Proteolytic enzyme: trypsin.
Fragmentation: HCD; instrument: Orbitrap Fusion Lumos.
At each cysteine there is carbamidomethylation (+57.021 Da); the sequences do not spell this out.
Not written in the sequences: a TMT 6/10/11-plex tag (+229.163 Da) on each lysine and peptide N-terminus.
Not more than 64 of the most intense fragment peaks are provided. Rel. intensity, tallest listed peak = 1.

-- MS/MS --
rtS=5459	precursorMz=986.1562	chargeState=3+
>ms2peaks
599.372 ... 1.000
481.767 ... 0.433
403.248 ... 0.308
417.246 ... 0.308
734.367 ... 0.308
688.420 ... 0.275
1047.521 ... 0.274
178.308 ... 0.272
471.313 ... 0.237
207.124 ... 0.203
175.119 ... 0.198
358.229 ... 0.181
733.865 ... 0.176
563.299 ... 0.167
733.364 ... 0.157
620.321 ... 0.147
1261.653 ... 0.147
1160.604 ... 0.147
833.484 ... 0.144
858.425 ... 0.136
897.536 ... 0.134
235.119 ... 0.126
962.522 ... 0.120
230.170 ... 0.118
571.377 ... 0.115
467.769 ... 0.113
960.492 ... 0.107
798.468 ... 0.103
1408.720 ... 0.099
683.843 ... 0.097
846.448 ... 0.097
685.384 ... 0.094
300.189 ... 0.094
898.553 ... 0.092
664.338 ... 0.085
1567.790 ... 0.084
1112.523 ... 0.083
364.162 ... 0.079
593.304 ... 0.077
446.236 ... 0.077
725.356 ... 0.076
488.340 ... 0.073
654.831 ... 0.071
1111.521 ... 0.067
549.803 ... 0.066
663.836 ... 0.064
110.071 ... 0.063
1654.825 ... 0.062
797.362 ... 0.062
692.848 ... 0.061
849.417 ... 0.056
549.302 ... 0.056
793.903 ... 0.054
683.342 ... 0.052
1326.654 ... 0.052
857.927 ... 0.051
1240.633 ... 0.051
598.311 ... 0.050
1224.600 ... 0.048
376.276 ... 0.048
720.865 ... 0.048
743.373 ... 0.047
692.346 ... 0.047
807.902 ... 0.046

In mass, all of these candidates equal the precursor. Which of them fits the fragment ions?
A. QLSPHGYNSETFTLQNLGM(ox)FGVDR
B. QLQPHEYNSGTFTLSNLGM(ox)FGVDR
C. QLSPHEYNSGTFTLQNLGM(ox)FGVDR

B (QLQPHEYNSGTFTLSNLGM(ox)FGVDR).

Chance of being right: 0.99
Fragment ions: 599.372 b3, 481.767 b6^2, 417.246 b5^2, 734.367 b11-H2O^2 iso1, 1047.521 y10-CH4SO, 471.313 b2, 207.124 int PH-CO, 175.119 y1, 358.229 b1, 733.865 b11-H2O^2, 563.299 b7^2, 733.364 y7-CH4SO, 620.321 b8^2, 1261.653 y12-CH4SO, 1160.604 y11-CH4SO, 833.484 b5, 235.119 int PH, 962.522 b6, 230.170 cleaved tag, 571.377 a3, 960.492 y9-CH4SO, 1408.720 y13-CH4SO, 846.448 y8-CH4SO, 664.338 b9^2 iso1, 1112.523 y10 iso1, 364.162 int PHE, 593.304 y5, 446.236 y4, 654.831 b9-H2O^2, 1111.521 y10, 663.836 b9^2, 110.071 imm(H), 797.362 y7, 692.848 b10^2 iso1, 683.342 b10-H2O^2, 1326.654 b9, 857.927 b13-H2O^2, 1224.600 y11, 692.346 b10^2